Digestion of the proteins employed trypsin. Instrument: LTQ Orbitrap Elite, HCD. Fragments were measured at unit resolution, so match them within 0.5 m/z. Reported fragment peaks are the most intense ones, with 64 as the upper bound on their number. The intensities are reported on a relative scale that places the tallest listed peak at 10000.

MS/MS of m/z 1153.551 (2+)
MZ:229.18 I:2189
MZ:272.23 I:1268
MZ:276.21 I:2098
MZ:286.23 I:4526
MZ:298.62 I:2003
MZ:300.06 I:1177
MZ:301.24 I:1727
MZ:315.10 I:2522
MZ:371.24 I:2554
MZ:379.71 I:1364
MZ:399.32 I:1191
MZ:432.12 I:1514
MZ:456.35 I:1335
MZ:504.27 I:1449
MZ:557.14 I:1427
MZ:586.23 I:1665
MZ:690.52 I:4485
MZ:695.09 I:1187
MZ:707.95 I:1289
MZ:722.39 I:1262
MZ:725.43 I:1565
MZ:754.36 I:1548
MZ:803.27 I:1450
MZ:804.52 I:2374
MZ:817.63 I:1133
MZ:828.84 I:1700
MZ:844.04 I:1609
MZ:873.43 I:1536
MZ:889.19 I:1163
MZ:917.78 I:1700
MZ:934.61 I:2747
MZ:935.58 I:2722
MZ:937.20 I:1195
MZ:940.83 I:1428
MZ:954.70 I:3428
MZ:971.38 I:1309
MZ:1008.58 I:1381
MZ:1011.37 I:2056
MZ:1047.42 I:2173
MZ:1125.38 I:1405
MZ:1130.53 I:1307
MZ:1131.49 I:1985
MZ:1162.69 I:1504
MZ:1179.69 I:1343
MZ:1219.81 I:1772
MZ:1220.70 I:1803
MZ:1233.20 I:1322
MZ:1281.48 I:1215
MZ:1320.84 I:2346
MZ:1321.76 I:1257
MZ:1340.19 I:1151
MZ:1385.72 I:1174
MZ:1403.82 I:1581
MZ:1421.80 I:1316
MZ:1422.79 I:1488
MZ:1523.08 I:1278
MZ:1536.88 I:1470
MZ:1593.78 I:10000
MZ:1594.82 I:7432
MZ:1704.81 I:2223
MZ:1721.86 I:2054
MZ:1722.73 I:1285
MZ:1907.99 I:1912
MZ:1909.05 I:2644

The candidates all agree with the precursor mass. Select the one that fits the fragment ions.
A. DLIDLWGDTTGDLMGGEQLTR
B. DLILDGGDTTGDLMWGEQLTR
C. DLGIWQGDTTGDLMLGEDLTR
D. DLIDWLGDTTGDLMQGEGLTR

Answer: C
Matches (b and y ions) = 3 for A, 4 for B, 19 for C and 3 for D.

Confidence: firm
Fragment matches:
229.18: b(2)
276.21: y(2)
286.23: b(3)
371.24: a(4) or y(3)-H2O
399.32: b(4)
504.27: y(4)
690.52: y(6)
934.61: y(8)
954.70: y(17)^2
1162.69: y(10)
1219.81: y(11)
1320.84: y(12)
1321.76: y(12) isotope
1421.80: y(13)
1536.88: y(14)
1593.78: y(15)
1594.82: y(15) isotope
1704.81: y(16)-NH3
1721.86: y(16)
1722.73: y(16) isotope
1907.99: y(17)
1909.05: y(17) isotope